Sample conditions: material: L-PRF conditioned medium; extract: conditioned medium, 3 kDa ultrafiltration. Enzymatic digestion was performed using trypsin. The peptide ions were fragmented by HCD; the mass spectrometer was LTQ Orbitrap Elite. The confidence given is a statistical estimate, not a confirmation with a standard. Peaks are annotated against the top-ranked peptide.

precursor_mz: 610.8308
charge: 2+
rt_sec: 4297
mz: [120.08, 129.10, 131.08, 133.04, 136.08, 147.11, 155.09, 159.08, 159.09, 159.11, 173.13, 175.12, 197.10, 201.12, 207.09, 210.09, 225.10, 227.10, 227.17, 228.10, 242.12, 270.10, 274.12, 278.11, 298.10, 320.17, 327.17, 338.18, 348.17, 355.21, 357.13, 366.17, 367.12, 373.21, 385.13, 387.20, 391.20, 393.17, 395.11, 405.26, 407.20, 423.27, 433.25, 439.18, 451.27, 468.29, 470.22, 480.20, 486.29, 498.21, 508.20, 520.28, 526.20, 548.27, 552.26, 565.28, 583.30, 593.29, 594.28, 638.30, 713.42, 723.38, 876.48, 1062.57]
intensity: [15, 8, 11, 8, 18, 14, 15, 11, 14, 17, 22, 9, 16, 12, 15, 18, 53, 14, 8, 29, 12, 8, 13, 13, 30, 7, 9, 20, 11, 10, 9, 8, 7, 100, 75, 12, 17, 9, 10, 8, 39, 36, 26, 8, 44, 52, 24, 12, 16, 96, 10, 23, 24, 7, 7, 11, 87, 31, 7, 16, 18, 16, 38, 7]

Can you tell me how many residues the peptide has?
Its length is 11 residues.

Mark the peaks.
y1 +K (147.11); y3 +PE (373.21); y4 +L (486.29); y6 +NL (713.42); y7 +Y (876.48); b2 +AS (159.08); y1-18 (129.10); b3-18 (228.10); b4-18 (327.17); a2 (131.08); Imm-Y (136.08)

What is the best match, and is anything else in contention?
{"ASSVYNLLPEK": 0.99}

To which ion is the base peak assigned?
m/z 373.21 = y3; the last 3 residues (PEK), charge 1+.